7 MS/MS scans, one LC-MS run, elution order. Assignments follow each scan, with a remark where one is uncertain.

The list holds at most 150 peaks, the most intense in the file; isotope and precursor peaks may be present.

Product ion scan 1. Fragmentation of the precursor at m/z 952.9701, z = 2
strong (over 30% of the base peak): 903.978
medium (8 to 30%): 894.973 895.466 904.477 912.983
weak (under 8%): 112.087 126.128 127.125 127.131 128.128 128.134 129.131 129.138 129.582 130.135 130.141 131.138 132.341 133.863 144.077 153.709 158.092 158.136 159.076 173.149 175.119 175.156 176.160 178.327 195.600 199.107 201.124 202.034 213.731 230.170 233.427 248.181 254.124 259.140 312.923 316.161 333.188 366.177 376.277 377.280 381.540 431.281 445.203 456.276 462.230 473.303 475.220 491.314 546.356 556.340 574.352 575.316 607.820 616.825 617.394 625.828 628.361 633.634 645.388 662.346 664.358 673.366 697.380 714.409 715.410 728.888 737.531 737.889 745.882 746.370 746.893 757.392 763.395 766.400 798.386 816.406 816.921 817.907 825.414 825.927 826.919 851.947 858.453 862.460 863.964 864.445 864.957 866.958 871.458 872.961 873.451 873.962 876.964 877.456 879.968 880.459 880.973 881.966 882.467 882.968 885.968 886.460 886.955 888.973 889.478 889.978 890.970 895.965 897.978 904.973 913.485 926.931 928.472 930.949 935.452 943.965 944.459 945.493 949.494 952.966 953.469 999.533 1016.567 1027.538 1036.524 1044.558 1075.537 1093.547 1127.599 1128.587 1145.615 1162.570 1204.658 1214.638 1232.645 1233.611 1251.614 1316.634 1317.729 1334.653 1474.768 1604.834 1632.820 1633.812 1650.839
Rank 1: [TMT6plex]-SRTAS[Phospho]GSSVTSLEGTR (0.50) or [TMT6plex]-SRT[Phospho]ASGSSVTSLEGTR (0.35)
The site of the modification is ambiguous.
Peaks accounted for (best match): 112.087 imm R-NH3, 126.128 tag reporter, 127.125 tag reporter, 127.131 tag reporter, 128.128 tag reporter, 128.134 tag reporter, 129.131 tag reporter, 129.138 tag reporter, 130.135 tag reporter, 130.141 tag reporter, 131.138 tag reporter, 158.092 y1-NH3+, 159.076 GT internal, 175.119 y1+, 201.124 VT internal, 230.170 tag ion, 259.140 y2-NH3+, 316.161 y3-NH3+, 333.188 y3+, 445.203 y4-NH3+, 456.276 b2-NH3+, 462.230 y4+, 473.303 b2+, 546.356 a3+, 556.340 b3-H2O+, 574.352 b3+, 575.316 y5+, 616.825 b11-H3PO4++, 617.394 a4+, 628.361 b4-NH3+, 645.388 b4+, 662.346 y6+, 673.366 b12-H3PO4++, 714.409 b5-H3PO4+, 715.410 b5-H3PO4+ isotope, 737.889 b13-H3PO4++, 745.882 y15-H3PO4++, 746.370 y7-NH3+, 763.395 y7+, 766.400 b14-H3PO4++, 816.921 b15-H3PO4++, 858.453 b7-H3PO4+, 862.460 y8+, 903.978 precursor-H3PO4++, 904.477 precursor-H3PO4++ isotope, 904.973 precursor-H3PO4++ 2nd isotope, 943.965 precursor-H2O++, 944.459 precursor-H2O++ isotope, 945.493 b8-H3PO4+, 949.494 y9+, 952.966 precursor++, 953.469 precursor++ isotope, 1036.524 y10+, 1044.558 b9-H3PO4+, 1075.537 y11-H2O+, 1093.547 y11+, 1145.615 b10-H3PO4+, 1162.570 y12-H3PO4+, 1232.645 b11-H3PO4+, 1233.611 y13-H3PO4+, 1334.653 y14-H3PO4+, 1474.768 b13-H3PO4+, 1632.820 b15-H3PO4+, 1633.812 b15-H3PO4+ isotope

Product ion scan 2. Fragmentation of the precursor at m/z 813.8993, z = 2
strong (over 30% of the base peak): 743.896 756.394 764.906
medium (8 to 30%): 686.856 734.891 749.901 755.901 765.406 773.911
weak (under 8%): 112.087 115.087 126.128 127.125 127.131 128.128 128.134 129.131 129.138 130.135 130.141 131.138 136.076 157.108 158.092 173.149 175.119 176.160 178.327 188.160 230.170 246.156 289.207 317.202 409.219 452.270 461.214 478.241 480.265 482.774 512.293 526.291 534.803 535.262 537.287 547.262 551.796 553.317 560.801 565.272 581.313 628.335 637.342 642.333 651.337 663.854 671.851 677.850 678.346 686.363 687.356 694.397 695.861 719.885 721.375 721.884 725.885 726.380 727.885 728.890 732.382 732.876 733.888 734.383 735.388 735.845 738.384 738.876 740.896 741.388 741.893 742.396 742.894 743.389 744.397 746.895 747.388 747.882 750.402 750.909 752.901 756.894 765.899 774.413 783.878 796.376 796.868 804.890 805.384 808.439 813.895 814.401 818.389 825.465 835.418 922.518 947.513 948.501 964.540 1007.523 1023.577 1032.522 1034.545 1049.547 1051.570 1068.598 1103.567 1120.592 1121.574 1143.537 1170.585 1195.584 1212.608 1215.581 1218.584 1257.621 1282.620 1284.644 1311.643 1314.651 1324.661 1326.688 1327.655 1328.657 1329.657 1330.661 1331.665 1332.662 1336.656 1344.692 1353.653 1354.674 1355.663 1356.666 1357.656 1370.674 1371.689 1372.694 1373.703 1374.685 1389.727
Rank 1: [TMT6plex]-SYTLNRSS[Phospho]YAR (0.85) or [TMT6plex]-SYTLNRS[Phospho]SYAR (0.15)
The site of the modification is ambiguous.
Theoretical neutral mass: 1625.7766 Da | Precursor error: +4.6 ppm | Residues whose order the peaks leave open: none
Peaks accounted for (best match): 112.087 imm R-NH3, 126.128 tag reporter, 127.125 tag reporter, 127.131 tag reporter, 128.128 tag reporter, 128.134 tag reporter, 129.131 tag reporter, 129.138 tag reporter, 130.135 tag reporter, 130.141 tag reporter, 131.138 tag reporter, 136.076 imm Y, 157.108 y1-H2O+, 158.092 y1-NH3+, 175.119 y1+, 230.170 tag ion, 246.156 y2+, 289.207 a1+, 317.202 b1+, 409.219 y3+, 452.270 a2+, 478.241 y4-H3PO4+, 480.265 b2+, 482.774 b6++, 526.291 b7++, 553.317 a3+, 560.801 b8-H3PO4++, 565.272 y5-H3PO4+, 581.313 b3+, 642.333 b9-H3PO4++, 677.850 b10-H3PO4++, 678.346 b10-H3PO4++ isotope, 694.397 b4+, 721.375 y6-H3PO4+, 764.906 precursor-H3PO4++, 765.406 precursor-H3PO4++ isotope, 804.890 precursor-H2O++, 805.384 precursor-H2O++ isotope, 808.439 b5+, 813.895 precursor++, 814.401 precursor++ isotope, 835.418 y7-H3PO4+, 947.513 b6-NH3+, 948.501 y8-H3PO4+, 964.540 b6+, 1023.577 a7+, 1034.545 b7-NH3+, 1049.547 y9-H3PO4+, 1051.570 b7+, 1120.592 b8-H3PO4+, 1212.608 y10-H3PO4+

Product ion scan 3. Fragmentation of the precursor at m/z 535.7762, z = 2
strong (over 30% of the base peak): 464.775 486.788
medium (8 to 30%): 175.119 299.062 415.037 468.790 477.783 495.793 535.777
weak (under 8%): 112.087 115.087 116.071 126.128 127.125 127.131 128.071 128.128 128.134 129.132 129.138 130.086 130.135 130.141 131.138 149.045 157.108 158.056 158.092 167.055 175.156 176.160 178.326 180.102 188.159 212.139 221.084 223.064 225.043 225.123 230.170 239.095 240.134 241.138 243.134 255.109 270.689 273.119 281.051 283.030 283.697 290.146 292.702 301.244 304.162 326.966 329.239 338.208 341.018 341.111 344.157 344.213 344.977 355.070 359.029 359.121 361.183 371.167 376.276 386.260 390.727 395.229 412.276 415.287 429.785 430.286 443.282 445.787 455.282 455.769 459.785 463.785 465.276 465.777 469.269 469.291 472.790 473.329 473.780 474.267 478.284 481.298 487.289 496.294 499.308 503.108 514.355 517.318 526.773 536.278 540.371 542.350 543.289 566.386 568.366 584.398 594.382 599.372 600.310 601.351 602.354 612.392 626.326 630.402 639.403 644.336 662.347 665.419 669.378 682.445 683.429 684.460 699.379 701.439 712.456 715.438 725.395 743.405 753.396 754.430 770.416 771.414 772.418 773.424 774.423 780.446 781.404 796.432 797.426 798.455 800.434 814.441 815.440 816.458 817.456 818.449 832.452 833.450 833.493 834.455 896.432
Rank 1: [TMT6plex]-VTS[Phospho]IADR (0.85) or [TMT6plex]-VT[Phospho]SIADR (0.15)
The site of the modification is ambiguous.
Theoretical neutral mass: 1069.5372 Da | Precursor error: +0.6 ppm | Residues whose order the peaks leave open: T2-S3
Peaks accounted for (best match): 112.087 imm R-NH3, 126.128 tag reporter, 127.125 tag reporter, 127.131 tag reporter, 128.128 tag reporter, 128.134 tag reporter, 129.132 tag reporter, 129.138 tag reporter, 130.135 tag reporter, 130.141 tag reporter, 131.138 tag reporter, 157.108 y1-H2O+, 158.092 y1-NH3+, 175.119 y1+, 230.170 tag ion, 273.119 y2-NH3+, 290.146 y2+, 301.244 a1+, 329.239 b1+, 344.157 y3-NH3+, 361.183 y3+, 412.276 b2-H2O+, 474.267 y4+, 486.788 precursor-H3PO4++, 487.289 precursor-H3PO4++ isotope, 499.308 b3-H3PO4+, 526.773 precursor-H2O++, 535.777 precursor++, 536.278 precursor++ isotope, 543.289 y5-H3PO4+, 612.392 b4-H3PO4+, 644.336 y6-H3PO4+, 683.429 b5-H3PO4+, 781.404 b5+, 798.455 b6-H3PO4+, 896.432 b6+

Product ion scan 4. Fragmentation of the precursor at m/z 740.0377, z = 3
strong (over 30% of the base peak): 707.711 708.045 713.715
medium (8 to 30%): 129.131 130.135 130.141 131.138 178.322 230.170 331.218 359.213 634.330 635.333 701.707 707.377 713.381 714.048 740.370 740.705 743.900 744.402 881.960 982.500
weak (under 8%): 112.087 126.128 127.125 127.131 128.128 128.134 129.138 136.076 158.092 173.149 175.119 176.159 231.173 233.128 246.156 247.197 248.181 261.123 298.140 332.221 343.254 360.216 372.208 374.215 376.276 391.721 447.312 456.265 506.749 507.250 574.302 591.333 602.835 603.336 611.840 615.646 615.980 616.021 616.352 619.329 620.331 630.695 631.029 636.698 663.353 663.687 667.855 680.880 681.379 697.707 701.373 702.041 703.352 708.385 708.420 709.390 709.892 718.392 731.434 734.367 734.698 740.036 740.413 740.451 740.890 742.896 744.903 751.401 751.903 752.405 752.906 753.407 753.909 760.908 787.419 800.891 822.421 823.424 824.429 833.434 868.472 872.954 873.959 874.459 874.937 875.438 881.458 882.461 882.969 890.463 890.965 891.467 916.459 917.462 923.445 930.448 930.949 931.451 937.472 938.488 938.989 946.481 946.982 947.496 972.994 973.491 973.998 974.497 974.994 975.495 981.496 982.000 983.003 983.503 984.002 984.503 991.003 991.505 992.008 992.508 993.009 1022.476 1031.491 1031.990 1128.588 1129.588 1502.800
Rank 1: [TMT6plex]-EPYPAESK[TMT6plex]GS[Phospho]PYQAR (0.98)
Theoretical neutral mass: 2217.0873 Da | Precursor error: +1.8 ppm | Residues whose order the peaks leave open: P4-A5, S7-K8, G9-S10, P11-Y12
Peaks accounted for: 112.087 imm R-NH3, 126.128 tag reporter, 127.125 tag reporter, 127.131 tag reporter, 128.128 tag reporter, 128.134 tag reporter, 129.131 tag reporter, 129.138 tag reporter, 130.135 tag reporter, 130.141 tag reporter, 131.138 tag reporter, 136.076 imm Y, 158.092 y1-NH3+, 175.119 y1+, 230.170 tag ion, 231.173 tag ion isotope, 246.156 y2+, 298.140 PAE internal, 331.218 a1+, 332.221 a1+ isotope, 359.213 b1+, 360.216 b1+ isotope, 374.215 y3+, 456.265 b2+, 591.333 a3+, 602.835 y9-H3PO4++, 603.336 y9-H3PO4++ isotope, 619.329 b3+, 620.331 b3+ isotope, 634.330 y5+, 635.333 y5+ isotope, 680.880 b8++, 703.352 y6-H3PO4+, 707.377 precursor-H3PO4+++, 734.367 precursor-NH3+++, 734.698 precursor-NH3+++ isotope, 740.036 precursor+++, 743.900 b10-H3PO4++, 744.402 b10-H3PO4++ isotope, 744.903 b10-H3PO4++ 2nd isotope, 751.401 y12-H3PO4++, 751.903 y12-H3PO4++ isotope, 752.405 y12-H3PO4++ 2nd isotope, 752.906 y12-H3PO4++ 3rd isotope, 787.419 b5+, 873.959 b12-H3PO4++, 874.459 b12-H3PO4++ isotope, 881.458 y14-H3PO4++, 916.459 b6+, 917.462 b6+ isotope, 930.448 y14++, 930.949 y14++ isotope, 931.451 y14++ 2nd isotope

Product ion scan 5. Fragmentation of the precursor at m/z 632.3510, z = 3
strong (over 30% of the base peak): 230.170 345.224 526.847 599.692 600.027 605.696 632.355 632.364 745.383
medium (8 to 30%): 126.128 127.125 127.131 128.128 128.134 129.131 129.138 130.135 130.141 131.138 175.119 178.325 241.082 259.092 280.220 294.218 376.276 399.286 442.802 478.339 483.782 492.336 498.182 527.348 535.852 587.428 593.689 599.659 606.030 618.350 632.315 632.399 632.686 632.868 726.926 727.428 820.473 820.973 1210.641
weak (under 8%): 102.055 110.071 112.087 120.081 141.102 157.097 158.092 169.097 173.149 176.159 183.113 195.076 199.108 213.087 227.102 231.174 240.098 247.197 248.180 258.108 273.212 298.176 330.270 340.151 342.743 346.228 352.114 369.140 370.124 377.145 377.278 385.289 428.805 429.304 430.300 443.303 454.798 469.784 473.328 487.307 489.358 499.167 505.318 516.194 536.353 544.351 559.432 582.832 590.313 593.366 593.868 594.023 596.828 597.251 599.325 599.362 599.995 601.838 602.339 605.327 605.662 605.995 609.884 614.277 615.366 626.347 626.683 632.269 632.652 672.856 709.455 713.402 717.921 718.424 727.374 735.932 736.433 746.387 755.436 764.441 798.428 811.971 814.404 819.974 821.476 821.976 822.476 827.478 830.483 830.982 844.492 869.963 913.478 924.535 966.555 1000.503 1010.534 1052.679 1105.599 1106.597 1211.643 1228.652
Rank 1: [TMT6plex]-K[TMT6plex]PLSVS[Phospho]PSTDGLR (0.99)
Theoretical neutral mass: 1894.0331 Da | Precursor error: -1.0 ppm | Residues whose order the peaks leave open: P7-D10, G11-L12
Peaks accounted for: 112.087 imm R-NH3, 126.128 tag reporter, 127.125 tag reporter, 127.131 tag reporter, 128.128 tag reporter, 128.134 tag reporter, 129.131 tag reporter, 129.138 tag reporter, 130.135 tag reporter, 130.141 tag reporter, 131.138 tag reporter, 158.092 y1-NH3+, 175.119 y1+, 230.170 tag ion, 231.174 tag ion isotope, 294.218 b1++, 298.176 PLS internal, 342.743 b2++, 345.224 y3+, 346.228 y3+ isotope, 399.286 b3++, 442.802 b4++, 443.303 b4++ isotope, 492.336 b5++, 526.847 b6-H3PO4++, 527.348 b6-H3PO4++ isotope, 559.432 a1+, 587.428 b1+, 599.692 precursor-H3PO4+++, 600.027 precursor-H3PO4+++ isotope, 626.347 precursor-H2O+++, 626.683 precursor-H2O+++ isotope, 632.355 precursor+++, 726.926 b10-H3PO4++, 727.374 y7-H2O+, 727.428 b10-H3PO4++ isotope, 745.383 y7+, 746.387 y7+ isotope, 755.436 b11-H3PO4++, 814.404 y8-H3PO4+, 913.478 y9-H3PO4+, 1000.503 y10-H3PO4+, 1052.679 b6-H3PO4+, 1210.641 y12-H3PO4+, 1211.643 y12-H3PO4+ isotope

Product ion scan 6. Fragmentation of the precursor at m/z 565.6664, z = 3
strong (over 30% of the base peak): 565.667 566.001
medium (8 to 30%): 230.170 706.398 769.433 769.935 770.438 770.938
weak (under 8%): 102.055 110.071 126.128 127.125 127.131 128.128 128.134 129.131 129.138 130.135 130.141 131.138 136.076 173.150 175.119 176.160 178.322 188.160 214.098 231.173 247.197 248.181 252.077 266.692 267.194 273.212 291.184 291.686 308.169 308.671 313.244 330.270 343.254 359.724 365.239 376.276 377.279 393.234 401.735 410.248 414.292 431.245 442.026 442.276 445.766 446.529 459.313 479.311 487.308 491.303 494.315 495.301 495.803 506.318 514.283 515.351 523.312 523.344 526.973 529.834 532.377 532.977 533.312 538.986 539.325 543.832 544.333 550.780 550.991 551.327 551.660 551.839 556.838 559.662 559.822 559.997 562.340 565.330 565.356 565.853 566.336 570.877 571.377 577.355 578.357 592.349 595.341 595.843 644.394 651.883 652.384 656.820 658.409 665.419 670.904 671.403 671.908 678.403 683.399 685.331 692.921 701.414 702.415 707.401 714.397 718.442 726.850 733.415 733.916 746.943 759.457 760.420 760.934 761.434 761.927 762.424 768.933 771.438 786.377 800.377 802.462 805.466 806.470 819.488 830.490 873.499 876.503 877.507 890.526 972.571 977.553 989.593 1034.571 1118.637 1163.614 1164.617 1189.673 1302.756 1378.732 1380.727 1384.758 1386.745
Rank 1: [TMT6plex]-YLAEVATGEK[TMT6plex]R (0.99)
Theoretical neutral mass: 1693.9769 Da | Precursor error: +0.3 ppm | Residues whose order the peaks leave open: none
Peaks accounted for: 102.055 imm E, 126.128 tag reporter, 127.125 tag reporter, 127.131 tag reporter, 128.128 tag reporter, 128.134 tag reporter, 129.131 tag reporter, 129.138 tag reporter, 130.135 tag reporter, 130.141 tag reporter, 131.138 tag reporter, 136.076 imm Y, 175.119 y1+, 230.170 tag ion, 231.173 tag ion isotope, 266.692 y2++, 267.194 y2++ isotope, 359.724 y4++, 365.239 a1+, 393.234 b1+, 401.735 y5-NH3++, 410.248 y5++, 445.766 y6++, 459.313 EK[TMT6plex]-CO internal, 487.308 EK[TMT6plex] internal, 495.301 y7++, 495.803 y7++ isotope, 506.318 b2+, 515.351 y2-NH3+, 532.377 y2+, 544.333 GEK[TMT6plex] internal, 559.662 precursor-H2O+++, 559.822 y8++, 559.997 precursor-H2O+++ isotope, 565.667 precursor+++, 566.001 precursor+++ isotope, 566.336 precursor+++ 2nd isotope, 577.355 b3+, 578.357 b3+ isotope, 595.341 y9++, 595.843 y9++ isotope, 644.394 y3-NH3+, 651.883 y10++, 652.384 y10++ isotope, 678.403 a4+, 701.414 y4-NH3+, 702.415 y4-NH3+ isotope, 706.398 b4+, 707.401 b4+ isotope, 718.442 y4+, 760.934 b10++, 761.434 b10++ isotope, 802.462 y5-NH3+, 805.466 b5+, 806.470 b5+ isotope, 819.488 y5+, 873.499 y6-NH3+, 876.503 b6+, 877.507 b6+ isotope, 890.526 y6+, 972.571 y7-NH3+, 977.553 b7+, 989.593 y7+, 1034.571 b8+, 1118.637 y8+, 1163.614 b9+, 1164.617 b9+ isotope, 1189.673 y9+, 1302.756 y10+

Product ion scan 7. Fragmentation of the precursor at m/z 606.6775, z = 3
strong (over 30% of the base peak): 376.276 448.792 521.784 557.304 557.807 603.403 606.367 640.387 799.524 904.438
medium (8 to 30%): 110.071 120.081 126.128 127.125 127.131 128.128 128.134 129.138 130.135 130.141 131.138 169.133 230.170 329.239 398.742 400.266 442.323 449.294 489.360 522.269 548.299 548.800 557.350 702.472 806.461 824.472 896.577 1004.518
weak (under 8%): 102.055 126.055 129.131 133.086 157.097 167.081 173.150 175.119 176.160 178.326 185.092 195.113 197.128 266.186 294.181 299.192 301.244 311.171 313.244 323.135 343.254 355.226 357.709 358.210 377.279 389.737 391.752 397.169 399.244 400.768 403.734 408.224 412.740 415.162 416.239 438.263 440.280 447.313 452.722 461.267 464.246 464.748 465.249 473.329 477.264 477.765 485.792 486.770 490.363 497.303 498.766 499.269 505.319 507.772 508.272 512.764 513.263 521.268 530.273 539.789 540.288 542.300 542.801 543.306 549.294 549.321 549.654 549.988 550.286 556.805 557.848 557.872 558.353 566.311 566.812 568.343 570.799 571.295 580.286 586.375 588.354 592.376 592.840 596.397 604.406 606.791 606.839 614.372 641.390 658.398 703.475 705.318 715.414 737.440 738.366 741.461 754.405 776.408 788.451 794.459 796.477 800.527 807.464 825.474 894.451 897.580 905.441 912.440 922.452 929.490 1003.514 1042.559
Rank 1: [TMT6plex]-VLDT[Phospho]PSPPVNLK[TMT6plex] (0.99)
Theoretical neutral mass: 1817.0105 Da | Precursor error: +0.1 ppm | Residues whose order the peaks leave open: P5-S6
Peaks accounted for: 126.128 tag reporter, 127.125 tag reporter, 127.131 tag reporter, 128.128 tag reporter, 128.134 tag reporter, 129.131 tag reporter, 129.138 tag reporter, 130.135 tag reporter, 130.141 tag reporter, 131.138 tag reporter, 157.097 PS-CO internal, 167.081 PS-H2O internal, 169.133 PV-CO internal, 185.092 PS internal, 195.113 PP internal, 197.128 PV internal, 230.170 tag ion, 294.181 PPV internal, 301.244 a1+, 311.171 PVN internal, 329.239 b1+, 376.276 y1+, 377.279 y1+ isotope, 391.752 y5-NH3++, 400.266 y5++, 400.768 y5++ isotope, 408.224 PPVN internal, 440.280 y6-NH3++, 442.323 b2+, 448.792 y6++, 449.294 y6++ isotope, 489.360 y2+, 490.363 y2+ isotope, 557.350 b3+, 586.375 y3-NH3+, 603.403 y3+, 604.406 y3+ isotope, 640.387 b4-H3PO4+, 641.390 b4-H3PO4+ isotope, 702.472 y4+, 703.475 y4+ isotope, 737.440 b5-H3PO4+, 738.366 b4+, 799.524 y5+, 800.527 y5+ isotope, 824.472 b6-H3PO4+, 825.474 b6-H3PO4+ isotope, 894.451 a6+, 896.577 y6+, 897.580 y6+ isotope, 904.438 b6-H2O+, 905.441 b6-H2O+ isotope, 922.452 b6+

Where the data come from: Sampled organism(s): Mus musculus. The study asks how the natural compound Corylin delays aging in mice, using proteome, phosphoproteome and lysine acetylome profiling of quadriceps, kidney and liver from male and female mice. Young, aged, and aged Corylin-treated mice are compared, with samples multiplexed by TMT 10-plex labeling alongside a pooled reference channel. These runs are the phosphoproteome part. Recorded for this sample: strain: C57BL/6J; material: quadriceps muscle; extract: TiO2 phosphopeptide enrichment (acetyl-lysine flow-through); sex: male; mixed groups: young, aged, aged + Corylin, pooled reference. Peptides were generated by digestion with trypsin. Data were collected on Orbitrap Fusion Lumos.